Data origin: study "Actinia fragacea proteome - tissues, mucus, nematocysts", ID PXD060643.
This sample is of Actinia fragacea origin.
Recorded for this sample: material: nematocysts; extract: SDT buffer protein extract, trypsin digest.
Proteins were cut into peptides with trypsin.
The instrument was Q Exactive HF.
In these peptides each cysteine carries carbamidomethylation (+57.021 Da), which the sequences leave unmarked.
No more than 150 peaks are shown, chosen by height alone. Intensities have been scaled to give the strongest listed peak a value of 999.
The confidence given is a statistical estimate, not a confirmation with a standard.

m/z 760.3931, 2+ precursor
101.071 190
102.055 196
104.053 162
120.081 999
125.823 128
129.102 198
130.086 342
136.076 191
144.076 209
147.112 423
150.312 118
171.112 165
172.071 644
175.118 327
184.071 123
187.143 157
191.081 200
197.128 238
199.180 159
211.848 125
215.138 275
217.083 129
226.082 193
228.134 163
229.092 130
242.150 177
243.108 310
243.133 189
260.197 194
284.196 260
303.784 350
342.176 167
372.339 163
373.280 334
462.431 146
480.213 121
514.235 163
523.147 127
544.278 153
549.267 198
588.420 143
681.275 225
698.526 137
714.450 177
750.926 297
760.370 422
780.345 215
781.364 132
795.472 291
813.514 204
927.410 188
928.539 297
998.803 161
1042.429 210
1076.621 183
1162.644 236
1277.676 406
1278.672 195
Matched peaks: 120.081 imm F; 172.071 b2; 147.112 y1; 1277.676 y11; 130.086 y1-NH3; 373.280 y3; 243.108 b3; 928.539 y8; 1162.644 y10; 144.076 a2; 813.514 y7; 129.102 y1-H2O; 1278.672 y11 iso1; 260.197 y2; 226.082 b3-NH3; 714.450 y6; 342.176 int NNI
Hits:
#1 NGADSFDVNNILLK, probability 0.99
Calculated monoisotopic mass: 1518.7678 Da; Error: +2.5 ppm; Cleavages seen: 9 of 13; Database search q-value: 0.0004; Measured neutral mass: 1518.772 Da; Order not fixed by the main ion series: N1-G2, S5-F6, N9-I11